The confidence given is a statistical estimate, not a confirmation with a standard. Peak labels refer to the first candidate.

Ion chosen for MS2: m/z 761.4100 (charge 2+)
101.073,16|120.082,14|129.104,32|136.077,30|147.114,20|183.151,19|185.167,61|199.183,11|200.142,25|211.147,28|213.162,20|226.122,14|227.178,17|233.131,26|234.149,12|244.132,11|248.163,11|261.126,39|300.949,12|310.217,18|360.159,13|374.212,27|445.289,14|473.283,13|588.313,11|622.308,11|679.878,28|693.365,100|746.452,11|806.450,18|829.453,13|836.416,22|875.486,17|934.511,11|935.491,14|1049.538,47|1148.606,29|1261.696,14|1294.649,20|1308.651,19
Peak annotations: 147.114: y1, 248.163: y2, 693.365: y6, 806.450: y7, 934.511: y8, 1049.538: y9, 1148.606: y10, 1261.696: y11, 679.878: y12 2+, 261.126: b2, 374.212: b3, 473.283: b4, 588.313: b5, 829.453: b7, 129.104: y1-H2O, 233.131: a2, 445.289: a4, 183.151: int(PL-CO), 185.167: int(LV-CO), 211.147: int(PL), 213.162: int(LV), 310.217: int(PLV), 101.073: imm(Q), 120.082: imm(F), 136.077: imm(Y)
Peptide: YPLVDQIPFNSTK
Confidence: 0.99
Molecular formula: C71H108N16O21
Share of listed intensity explained: 74%
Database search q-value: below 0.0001

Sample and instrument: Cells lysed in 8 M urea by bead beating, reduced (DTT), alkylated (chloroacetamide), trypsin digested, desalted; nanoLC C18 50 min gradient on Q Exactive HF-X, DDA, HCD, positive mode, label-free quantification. Recorded for this sample: material: bacterial cells; medium: meat simulation medium; time: exponential growth phase. Protease used: trypsin. How were the spectra acquired? On Q Exactive HF-X, using HCD.